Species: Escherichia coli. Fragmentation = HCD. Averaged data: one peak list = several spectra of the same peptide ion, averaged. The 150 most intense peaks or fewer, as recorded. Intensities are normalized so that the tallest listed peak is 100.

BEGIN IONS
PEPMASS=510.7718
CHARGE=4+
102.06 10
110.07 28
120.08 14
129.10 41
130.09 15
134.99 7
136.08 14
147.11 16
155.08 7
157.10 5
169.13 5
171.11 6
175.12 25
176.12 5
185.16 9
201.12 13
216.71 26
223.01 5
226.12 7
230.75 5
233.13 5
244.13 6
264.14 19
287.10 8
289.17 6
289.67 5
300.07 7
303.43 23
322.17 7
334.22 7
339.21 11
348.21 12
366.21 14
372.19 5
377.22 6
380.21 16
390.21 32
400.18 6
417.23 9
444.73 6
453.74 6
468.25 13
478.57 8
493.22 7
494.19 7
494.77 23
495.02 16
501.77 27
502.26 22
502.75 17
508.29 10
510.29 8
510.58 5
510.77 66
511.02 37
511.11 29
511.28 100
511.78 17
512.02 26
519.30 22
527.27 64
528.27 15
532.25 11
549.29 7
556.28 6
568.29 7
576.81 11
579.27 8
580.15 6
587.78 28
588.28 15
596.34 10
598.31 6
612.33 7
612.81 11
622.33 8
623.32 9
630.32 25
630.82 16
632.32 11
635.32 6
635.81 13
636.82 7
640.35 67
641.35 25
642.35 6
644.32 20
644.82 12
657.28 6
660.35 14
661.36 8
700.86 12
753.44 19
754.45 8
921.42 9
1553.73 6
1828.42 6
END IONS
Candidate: RLM(+15.99)DKVEN(+0.98)GNIILHTNR 98%
Mods: oxidation on M3 and deamidation on N8; Monoisotopic mass: 2039.0582 Da; From protein: Thioredoxin reductase (trxB, P0A9P4); Protein positions: 190-206; Order taken from the database: R1-M3, G9-N10
Labelled peaks: 640.35 is y5 | 510.77 is precursor^4 | 527.27 is y4 | 511.02 is precursor^4 isotope | 390.21 is y3 | 587.78 is b10^2 | 110.07 is imm H | 641.35 is y5 isotope | 175.12 is y1 | 494.77 is precursor-CH4SO^4 | 519.30 is y9^2 | 502.26 is b8^2 | 644.32 is b11^2 | 753.44 is y6 | 264.14 is y4^2 | 502.75 is b8^2 isotope | 495.02 is precursor-CH4SO^4 isotope | 380.21 is b6^2 | 528.27 is y4 isotope | 588.28 is b10^2 isotope | 660.35 is b5 | 468.25 is b4-CH4SO | 635.81 is b11-NH3^2 | 644.82 is b11^2 isotope | 700.86 is b12^2 | 532.25 is b4 | 576.81 is y10^2 | 632.32 is y11-H2O^2 | 102.06 is imm E | 596.34 is b5-CH4SO | 417.23 is b3 | 623.32 is y5-NH3 | 579.27 is b10-NH3^2 | 754.45 is y6 isotope | 661.36 is b5 isotope | 287.10 is int N(+0.98)GN | 568.29 is y10-NH3^2 | 322.17 is b5-NH3^2 | 444.73 is b7^2 | 635.32 is b11-H2O^2 | 400.18 is int N(+0.98)GNI | 244.13 is int DK | 377.22 is y6^2 | 289.17 is y2 | 642.35 is b5-H2O | 176.12 is y1 isotope | 372.19 is y3-H2O